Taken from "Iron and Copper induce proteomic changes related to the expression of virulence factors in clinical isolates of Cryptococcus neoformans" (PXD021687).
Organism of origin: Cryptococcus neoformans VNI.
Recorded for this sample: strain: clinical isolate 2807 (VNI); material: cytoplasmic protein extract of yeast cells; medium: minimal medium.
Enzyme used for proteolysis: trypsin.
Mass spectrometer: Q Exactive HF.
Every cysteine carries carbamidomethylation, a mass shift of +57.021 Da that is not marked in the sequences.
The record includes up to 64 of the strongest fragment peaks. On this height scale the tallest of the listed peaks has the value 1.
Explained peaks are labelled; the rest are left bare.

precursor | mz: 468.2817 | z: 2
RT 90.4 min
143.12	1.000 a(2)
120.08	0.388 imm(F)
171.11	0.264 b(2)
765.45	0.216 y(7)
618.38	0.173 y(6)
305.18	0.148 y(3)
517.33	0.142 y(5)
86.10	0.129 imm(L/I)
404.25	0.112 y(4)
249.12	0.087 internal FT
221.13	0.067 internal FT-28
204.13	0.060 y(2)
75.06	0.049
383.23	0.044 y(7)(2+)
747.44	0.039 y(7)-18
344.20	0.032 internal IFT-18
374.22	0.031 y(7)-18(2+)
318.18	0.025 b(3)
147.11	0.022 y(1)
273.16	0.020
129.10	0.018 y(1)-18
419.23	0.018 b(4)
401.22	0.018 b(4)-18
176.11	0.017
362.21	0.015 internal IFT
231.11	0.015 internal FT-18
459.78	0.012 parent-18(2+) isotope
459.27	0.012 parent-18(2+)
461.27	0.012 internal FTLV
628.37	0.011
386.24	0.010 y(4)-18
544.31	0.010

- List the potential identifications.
  1. GIFTLVTGK | 0.99

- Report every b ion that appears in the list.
  b2, b3 and b4.

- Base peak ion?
  mz=143.12; ion=a(2); description=the first 2 residues (GI), charge 1+, minus CO

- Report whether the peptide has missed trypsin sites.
  Missed cleavages: none.

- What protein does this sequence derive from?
  Glutamine-dependent NAD(+) synthetase (CNAG_01912, J9VV24), residues 460 to 468.